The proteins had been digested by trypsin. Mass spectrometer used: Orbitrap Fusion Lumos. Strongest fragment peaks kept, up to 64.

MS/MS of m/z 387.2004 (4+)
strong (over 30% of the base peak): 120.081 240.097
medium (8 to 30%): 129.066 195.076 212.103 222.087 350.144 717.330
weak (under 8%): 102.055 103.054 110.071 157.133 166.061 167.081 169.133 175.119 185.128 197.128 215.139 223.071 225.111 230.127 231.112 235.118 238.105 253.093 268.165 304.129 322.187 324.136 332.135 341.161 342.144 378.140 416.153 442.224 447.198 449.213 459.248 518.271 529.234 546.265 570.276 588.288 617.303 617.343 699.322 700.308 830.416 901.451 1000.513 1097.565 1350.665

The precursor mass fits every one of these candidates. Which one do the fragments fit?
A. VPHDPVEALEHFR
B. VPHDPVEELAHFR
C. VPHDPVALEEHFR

Best fit: C
Matched fragment ions of the b and y series: 12 for A, 11 for B and 14 for C.

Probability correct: 0.99
Ion assignments: {"imm F": 120.081, "y5": 717.330, "int(PHD)": 350.144, "y4": 588.288, "y6": 830.416, "int(PH)": 235.118, "y7": 901.451, "imm H": 110.071, "y3": 459.248, "int(HD)": 253.093, "int(AL-CO)": 157.133, "y2": 322.187, "a5": 518.271, "y1": 175.119, "a2": 169.133, "b4": 449.213, "b5": 546.265, "y9": 1097.565, "int(PHDPVA)": 617.303, "y3 2+": 230.127, "y4-H2O": 570.276, "y5-H2O": 699.322, "y8": 1000.513, "b2": 197.128, "int(PHDP)": 447.198, "int(AL)": 185.128, "y5-NH3": 700.308, "int(PVA)": 268.165, "b4 2+": 225.111, "imm E": 102.055, "y3-NH3": 442.224}